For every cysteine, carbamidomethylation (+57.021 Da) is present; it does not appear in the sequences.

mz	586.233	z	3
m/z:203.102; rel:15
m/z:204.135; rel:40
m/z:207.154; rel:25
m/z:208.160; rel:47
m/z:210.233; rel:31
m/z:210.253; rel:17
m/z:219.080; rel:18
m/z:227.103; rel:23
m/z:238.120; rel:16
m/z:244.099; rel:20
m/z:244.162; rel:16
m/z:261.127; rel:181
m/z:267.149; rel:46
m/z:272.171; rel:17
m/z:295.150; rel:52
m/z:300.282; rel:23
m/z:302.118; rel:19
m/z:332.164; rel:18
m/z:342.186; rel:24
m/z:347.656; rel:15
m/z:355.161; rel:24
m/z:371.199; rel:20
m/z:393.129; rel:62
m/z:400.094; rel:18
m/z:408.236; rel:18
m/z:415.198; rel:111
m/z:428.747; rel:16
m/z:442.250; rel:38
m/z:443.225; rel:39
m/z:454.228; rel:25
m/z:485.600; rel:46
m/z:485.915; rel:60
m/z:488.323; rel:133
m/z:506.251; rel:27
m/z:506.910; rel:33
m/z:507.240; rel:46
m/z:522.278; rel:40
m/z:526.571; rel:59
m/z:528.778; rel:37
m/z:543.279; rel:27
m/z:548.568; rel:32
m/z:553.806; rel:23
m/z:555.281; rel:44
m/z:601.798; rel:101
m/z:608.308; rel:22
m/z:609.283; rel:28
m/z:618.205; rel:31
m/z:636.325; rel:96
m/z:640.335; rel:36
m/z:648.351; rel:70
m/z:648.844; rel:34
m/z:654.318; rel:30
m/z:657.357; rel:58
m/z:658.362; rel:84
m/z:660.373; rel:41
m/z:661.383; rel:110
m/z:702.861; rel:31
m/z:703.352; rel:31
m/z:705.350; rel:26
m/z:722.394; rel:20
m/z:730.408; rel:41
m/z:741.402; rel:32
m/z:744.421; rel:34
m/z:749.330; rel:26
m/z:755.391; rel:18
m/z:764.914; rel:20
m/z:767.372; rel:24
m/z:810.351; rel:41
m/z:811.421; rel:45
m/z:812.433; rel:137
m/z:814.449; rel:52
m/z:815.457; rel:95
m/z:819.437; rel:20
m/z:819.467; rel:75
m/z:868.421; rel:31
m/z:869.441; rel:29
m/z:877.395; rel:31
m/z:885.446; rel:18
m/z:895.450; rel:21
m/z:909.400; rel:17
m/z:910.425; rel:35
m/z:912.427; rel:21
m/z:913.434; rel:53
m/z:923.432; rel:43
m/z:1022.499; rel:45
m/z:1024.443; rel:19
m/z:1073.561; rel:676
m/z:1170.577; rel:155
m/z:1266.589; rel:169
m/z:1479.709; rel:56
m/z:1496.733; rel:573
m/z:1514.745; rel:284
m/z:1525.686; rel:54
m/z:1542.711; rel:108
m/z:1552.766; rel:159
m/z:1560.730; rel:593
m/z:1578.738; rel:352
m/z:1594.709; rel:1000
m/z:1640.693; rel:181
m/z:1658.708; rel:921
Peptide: S[+79.9663]RS[+79.9663]PM[+15.9949]HYMYRPR
ID confidence: 0.90
Modifications: phosphorylation on S1, phosphorylation on S3 and oxidation on M5; Molecular formula: C68H107N23O24P2S2; Theoretical neutral mass: 1755.6776 Da; Share of listed intensity explained: 5%; Bonds covered: 4 of 11; Neutral mass: 1755.677 Da; Residues the ladder does not order: S1-S3, P4-M5, Y7-R10, P11-R12
Identified fragments:
- y2 +PR, 272.171
- y6, 885.446
- y6^2, 443.225
- y7 +H, 1022.499
- y9 +PM[+15.9949], 1266.589
- y5-17, 705.350
- y6-17, 868.421
- y11-64, 1525.686
- b3-98, 393.129

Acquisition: organism=Homo sapiens. Protease used: trypsin. Acquisition instrument: Q Exactive HF-X. Fragments with a clear isotope pattern were recalculated as singly charged ions.